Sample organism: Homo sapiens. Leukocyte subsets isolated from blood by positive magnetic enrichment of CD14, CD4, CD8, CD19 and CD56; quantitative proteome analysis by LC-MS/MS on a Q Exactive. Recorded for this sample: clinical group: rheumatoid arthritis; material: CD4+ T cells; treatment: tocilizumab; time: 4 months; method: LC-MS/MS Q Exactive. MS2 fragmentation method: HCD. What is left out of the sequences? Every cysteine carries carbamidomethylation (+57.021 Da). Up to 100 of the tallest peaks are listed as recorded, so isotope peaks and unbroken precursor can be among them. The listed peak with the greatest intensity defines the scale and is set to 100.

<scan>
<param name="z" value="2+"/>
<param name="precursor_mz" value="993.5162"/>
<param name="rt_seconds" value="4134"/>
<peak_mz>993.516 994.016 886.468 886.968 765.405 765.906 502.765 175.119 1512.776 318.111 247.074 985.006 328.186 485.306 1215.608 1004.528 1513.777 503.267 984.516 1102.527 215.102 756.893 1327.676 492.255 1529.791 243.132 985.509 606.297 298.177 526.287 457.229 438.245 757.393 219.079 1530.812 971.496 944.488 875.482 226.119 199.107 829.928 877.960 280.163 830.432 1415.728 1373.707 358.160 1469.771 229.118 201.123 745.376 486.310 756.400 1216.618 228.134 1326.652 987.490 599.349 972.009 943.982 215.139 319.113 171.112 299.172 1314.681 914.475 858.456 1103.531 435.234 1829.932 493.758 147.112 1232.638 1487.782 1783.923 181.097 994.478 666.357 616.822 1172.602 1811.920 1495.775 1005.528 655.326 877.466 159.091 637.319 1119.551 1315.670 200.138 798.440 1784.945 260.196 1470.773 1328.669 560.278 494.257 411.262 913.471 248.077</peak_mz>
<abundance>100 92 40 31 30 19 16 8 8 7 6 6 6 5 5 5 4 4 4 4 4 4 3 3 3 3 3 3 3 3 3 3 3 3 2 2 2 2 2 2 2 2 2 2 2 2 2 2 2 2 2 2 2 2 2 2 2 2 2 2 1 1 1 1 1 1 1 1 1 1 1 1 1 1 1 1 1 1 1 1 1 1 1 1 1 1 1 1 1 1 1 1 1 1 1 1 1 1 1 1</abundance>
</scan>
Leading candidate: VDLEPTVIDEIRNGPYR (99%)
Elemental formula: C87H140N24O29
Calculated mass: 1985.0218 Da
Precursor error: -2.0 ppm
Intensity explained: 87%
Cleavages seen: 13 of 16
Neutral mass: 1985.018 Da
Residues the ladder does not order: P5-T6, I11-R12, P15-Y16
Matched peaks: internal PT-CO (171.112), y1 (175.119), internal PT-H2O (181.097), internal PT (199.107), internal TV (201.123), b2 (215.102), internal LE-CO (215.139), internal DL (229.118), internal LE (243.132), internal PTV-H2O (280.163), internal PTV (298.177), b3 (328.186), internal DLE (358.160), internal PTVI (411.262), y3 (435.234), b4 (457.229), y4 (492.255), y8-H2O²⁺ (493.758), y8-H2O²⁺+i (494.257), y8²⁺ (502.765), y8²⁺+i (503.267), internal PTVID (526.287), y9²⁺ (560.278), y5 (606.297), y10²⁺ (616.822), b6-H2O (637.319), b6 (655.326), y11²⁺ (666.357), y6-NH3 (745.376), y13-H2O²⁺ (756.400), y13-NH3²⁺ (756.893), y13-NH3²⁺+i (757.393), y13²⁺ (765.405), y13²⁺+i (765.906), y14²⁺ (829.928), y14²⁺+i (830.432), y7-NH3 (858.456), y7 (875.482), y15-H2O²⁺ (877.466), y15-NH3²⁺ (877.960), y15²⁺ (886.468), y15²⁺+i (886.968), y16²⁺ (943.982), y16²⁺+i (944.488), parent-H2O²⁺ (984.516), parent-NH3²⁺ (985.006), parent-NH3²⁺+i (985.509), y8-NH3 (987.490), parent²⁺ (993.516), parent²⁺+i (994.016), y8 (1004.528), y8+i (1005.528), y9-NH3 (1102.527), y9-NH3+i (1103.531), y9 (1119.551), y10-NH3 (1215.608), y10-NH3+i (1216.618), y10 (1232.638), y11-NH3 (1314.681), y12-NH3 (1415.728), y13-NH3 (1512.776), y13-NH3+i (1513.777), y13 (1529.791), a16 (1783.923), b16 (1811.920)